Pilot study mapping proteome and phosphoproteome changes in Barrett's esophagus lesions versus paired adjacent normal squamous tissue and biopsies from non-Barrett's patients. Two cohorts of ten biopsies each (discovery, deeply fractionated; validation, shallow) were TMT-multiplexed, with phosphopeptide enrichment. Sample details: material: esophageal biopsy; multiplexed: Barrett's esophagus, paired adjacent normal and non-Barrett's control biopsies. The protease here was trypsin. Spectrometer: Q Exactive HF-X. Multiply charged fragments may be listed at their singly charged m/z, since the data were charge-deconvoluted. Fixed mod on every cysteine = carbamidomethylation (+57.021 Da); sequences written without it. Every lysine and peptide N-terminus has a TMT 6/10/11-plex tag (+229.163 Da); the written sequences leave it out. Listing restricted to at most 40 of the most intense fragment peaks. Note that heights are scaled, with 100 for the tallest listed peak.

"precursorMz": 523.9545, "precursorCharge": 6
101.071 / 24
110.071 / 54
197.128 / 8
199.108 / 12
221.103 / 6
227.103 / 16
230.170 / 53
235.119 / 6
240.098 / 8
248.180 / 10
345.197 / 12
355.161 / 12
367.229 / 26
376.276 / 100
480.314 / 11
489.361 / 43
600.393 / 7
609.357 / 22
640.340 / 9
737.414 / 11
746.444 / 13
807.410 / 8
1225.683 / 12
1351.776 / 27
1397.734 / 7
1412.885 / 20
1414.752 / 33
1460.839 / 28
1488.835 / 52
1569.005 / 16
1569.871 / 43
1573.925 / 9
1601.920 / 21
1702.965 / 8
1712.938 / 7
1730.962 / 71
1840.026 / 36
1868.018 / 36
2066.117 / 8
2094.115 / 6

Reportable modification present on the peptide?
None to report.

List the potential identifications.
HLEQQEKHLEHPEQQDGQLK
Estimated confidence: 99%

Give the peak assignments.
101.071: Q immonium; 110.071: H immonium; 199.108: PE-CO internal; 227.103: PE internal; 230.170: tag ion; 235.119: HP internal; 355.161: PEQ internal; 367.229: b1+; 376.276: y1+; 480.314: b2+; 489.361: y2+; 600.393: y3-NH3+; 609.357: b3+; 737.414: b4+; 1351.776: b7+; 1460.839: a8+; 1488.835: b8+; 1573.925: a9+; 1601.920: b9+; 1702.965: a10+; 1712.938: b10-H2O+; 1730.962: b10+; 1840.026: a11+; 1868.018: b11+; 2066.117: a13+; 2094.115: b13+

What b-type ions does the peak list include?
b1, b2, b3, b4, b7, b8, b9, b10, b11 and b13.

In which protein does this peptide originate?
Involucrin (IVL, P07476), residues 502 to 521.

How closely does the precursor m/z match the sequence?
m/z (calc) = 523.9544; error = +0.2 ppm.